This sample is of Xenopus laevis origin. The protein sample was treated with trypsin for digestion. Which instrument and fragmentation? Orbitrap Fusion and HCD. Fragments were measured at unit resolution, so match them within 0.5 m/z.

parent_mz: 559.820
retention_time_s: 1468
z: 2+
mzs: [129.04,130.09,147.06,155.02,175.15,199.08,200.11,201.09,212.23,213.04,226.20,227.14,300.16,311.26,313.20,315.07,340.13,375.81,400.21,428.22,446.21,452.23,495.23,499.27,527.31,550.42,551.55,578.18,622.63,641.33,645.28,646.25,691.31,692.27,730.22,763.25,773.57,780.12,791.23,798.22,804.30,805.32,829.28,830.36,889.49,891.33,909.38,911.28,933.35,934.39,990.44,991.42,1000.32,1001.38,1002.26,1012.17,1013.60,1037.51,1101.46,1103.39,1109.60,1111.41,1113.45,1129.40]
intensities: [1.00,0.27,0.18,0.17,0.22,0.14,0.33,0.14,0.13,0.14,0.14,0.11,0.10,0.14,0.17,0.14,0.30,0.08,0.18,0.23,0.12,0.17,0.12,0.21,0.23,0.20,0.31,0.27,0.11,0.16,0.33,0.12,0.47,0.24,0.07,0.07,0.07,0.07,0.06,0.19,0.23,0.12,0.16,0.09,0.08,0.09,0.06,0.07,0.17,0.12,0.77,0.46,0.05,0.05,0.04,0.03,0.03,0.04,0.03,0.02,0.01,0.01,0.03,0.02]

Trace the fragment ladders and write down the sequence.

The precursor's neutral mass is 1117.625 Da, given m/z 559.820 and charge 2+.

y series, reading in from the C-terminus, initial value water plus a proton (19.018):
y1 175.15: +156.13 = R
y? 578.18: +403.03 = a gap, not read here
y? 691.31: +113.13 = L/I
y? 804.30: +112.99 = L/I
y? 933.35: +129.05 = E
y? 990.44: +57.09 = G
Interval from the last y ion to the full peptide (MH+): 128.19 = K/Q

From the N-terminus, the b series, with one proton (1.007) as its origin:
b? 315.07: +314.06 = a gap that fits K/Q + W (order open)
b? 428.22: +113.15 = L/I

What the steps support is (K/Q)GELL<403.03>R; they leave the rest open. L = Leu or Ile.

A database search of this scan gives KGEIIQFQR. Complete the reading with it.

- QFQ: calculated 403.186, observed 403.03
The peptide's calculated mass is 1117.624 Da.

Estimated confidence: near certain, 99%
Marked peaks: 175.15 is y1 | 315.07 is b3 | 428.22 is b4 | 551.55 is p-NH3++ | 578.18 is y4 | 641.33 is a6 | 691.31 is y5 | 692.27 is y5 M+1 | 798.22 is b7-H2O | 804.30 is y6 | 805.32 is y6 M+1 | 933.35 is y7 | 934.39 is y7 M+1 | 990.44 is y8 | 991.42 is y8 M+1